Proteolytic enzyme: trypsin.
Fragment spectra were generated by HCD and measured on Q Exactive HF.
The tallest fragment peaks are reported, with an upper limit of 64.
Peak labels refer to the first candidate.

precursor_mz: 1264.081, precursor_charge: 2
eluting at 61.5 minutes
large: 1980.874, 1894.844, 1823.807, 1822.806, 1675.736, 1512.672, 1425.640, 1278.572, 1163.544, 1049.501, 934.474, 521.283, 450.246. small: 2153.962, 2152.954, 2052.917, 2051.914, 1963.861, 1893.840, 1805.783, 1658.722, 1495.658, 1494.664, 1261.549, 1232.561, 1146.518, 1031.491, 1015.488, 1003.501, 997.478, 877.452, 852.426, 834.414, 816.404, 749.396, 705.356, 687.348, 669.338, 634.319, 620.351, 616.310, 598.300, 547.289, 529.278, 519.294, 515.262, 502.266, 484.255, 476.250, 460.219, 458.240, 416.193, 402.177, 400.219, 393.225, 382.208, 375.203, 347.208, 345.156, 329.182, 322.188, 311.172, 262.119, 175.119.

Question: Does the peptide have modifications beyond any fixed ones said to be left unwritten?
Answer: Yes. Modification list: deamidation on N13 and deamidation on N15.

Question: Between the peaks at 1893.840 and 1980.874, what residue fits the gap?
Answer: Peak-to-peak difference 87.034; matches serine (S), residue mass 87.032.

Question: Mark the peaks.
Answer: y9 934.474; y11 1163.544; y14 1512.672; y12 1278.572; y16 13C 1823.807; y15 1675.736; y13 1425.640; y10 1049.501; y16 1822.806; y5 521.283; y4 450.246; y17 13C 1894.844; y18 1980.874; y17 1893.840; b3 262.119; y6 620.351; y19 13C 2052.917; b8-H2O 687.348; a4 347.208; y1 175.119; b6-H2O 529.278; b9-H2O 834.414; y2 322.188; b8 705.356; b6 547.289; y19 2051.914; b7-H2O 616.310; y7 749.396; b5-H2O 458.240; y20 13C 2153.962; y12-NH3 1261.549; y14-NH3 1495.658; b9 852.426; y10-H2O 1031.491; y15-NH3 1658.722; y11-NH3 1146.518; b5 476.250; y3 393.225; a6 519.294; y8 877.452; b10-H2O 997.478; b4 375.203; b7 634.319; y16-NH3 1805.783; y18-NH3 1963.861; y20 2152.954; y14-H2O 1494.664; b10 1015.488; internal GGLT 329.182

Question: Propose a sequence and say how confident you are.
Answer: {"FGGLTASAFYSFN[Deamidated]NN[Deamidated]GQEVAGAFR": "95%"}

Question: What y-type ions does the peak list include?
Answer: y1, y2, y3, y4, y5, y6, y7, y8, y9, y10, y11, y12, y13, y14, y15, y16, y17, y18, y19 and y20.

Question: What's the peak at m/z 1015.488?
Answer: mz=1015.488; ion=b10; description=the first 10 residues (FGGLTASAFY), charge 1+

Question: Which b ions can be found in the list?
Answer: b3, b4, b5, b6, b7, b8, b9 and b10.

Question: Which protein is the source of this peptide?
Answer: Porin (H16_A3402, Q0K6A1), residues 182 to 205.